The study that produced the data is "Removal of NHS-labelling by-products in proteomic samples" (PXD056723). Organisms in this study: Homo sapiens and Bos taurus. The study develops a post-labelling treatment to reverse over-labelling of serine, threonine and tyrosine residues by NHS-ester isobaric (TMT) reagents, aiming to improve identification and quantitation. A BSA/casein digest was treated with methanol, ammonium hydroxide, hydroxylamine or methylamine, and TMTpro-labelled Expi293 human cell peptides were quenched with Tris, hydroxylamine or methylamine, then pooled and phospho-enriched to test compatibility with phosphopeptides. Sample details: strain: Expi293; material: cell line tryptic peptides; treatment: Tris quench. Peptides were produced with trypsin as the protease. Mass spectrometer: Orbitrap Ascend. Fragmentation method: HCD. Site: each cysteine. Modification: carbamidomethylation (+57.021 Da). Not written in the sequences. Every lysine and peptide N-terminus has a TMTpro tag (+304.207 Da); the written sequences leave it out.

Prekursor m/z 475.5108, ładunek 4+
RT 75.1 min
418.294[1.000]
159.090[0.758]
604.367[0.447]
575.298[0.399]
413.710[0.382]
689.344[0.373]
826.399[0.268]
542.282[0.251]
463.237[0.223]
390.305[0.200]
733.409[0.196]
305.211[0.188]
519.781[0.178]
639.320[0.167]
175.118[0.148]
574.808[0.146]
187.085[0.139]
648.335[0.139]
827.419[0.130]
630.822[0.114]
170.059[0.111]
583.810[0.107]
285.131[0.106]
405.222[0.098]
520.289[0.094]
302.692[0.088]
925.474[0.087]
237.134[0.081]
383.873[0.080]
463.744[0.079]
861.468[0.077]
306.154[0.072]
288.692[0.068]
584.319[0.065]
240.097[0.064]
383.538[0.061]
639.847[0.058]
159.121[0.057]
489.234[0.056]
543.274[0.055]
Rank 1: LWEQLVHFHVMR
P(correct): 0.99
Mods: only the fixed ones | Theoretical neutral mass: 1898.0310 Da | Precursor error: -8.9 ppm | Explained intensity: 80% | Bond coverage: 11 of 11 | Observed mass: 1898.014 Da
Peaks accounted for:
175.12	y(1)
306.15	y(2)
405.22	y(3)
542.28	y(4)
689.34	y(5)
826.40	y(6)
413.71	y(6) 2+
925.47	y(7)
463.24	y(7) 2+
519.78	y(8) 2+
583.81	y(9) 2+
648.34	y(10) 2+
418.29	b(1)
604.37	b(2)
733.41	b(3)
861.47	b(4)
575.30	y(9)-NH3 2+
639.32	y(10)-H2O 2+
390.31	a(1)
237.13	internal VH
285.13	internal HF
159.09	imm W
305.21	tag ion